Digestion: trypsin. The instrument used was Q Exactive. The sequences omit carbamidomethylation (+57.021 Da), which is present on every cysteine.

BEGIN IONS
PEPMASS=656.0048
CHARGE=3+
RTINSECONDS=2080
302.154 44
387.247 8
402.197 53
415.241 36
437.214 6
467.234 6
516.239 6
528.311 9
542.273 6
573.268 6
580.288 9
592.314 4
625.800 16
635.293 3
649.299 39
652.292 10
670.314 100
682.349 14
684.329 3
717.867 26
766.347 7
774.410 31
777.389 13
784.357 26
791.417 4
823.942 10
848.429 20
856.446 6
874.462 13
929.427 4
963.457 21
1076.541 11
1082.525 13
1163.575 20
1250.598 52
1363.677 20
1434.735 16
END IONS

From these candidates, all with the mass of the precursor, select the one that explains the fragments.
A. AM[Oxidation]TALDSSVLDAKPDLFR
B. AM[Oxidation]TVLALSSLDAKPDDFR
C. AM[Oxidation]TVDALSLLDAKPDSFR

The peptide is AM[Oxidation]TVLALSSLDAKPDDFR (B).

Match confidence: high, 99%
Interpreted peaks:
437.21,y3+
625.80,y11++
649.30,y5+
682.35,y12++
717.87,y13++
774.41,y14++
777.39,y6+
823.94,y15++
848.43,y7+
874.46,y16++
963.46,y8+
1076.54,y9+
1163.58,y10+
1250.60,y11+
1363.68,y12+
1434.74,y13+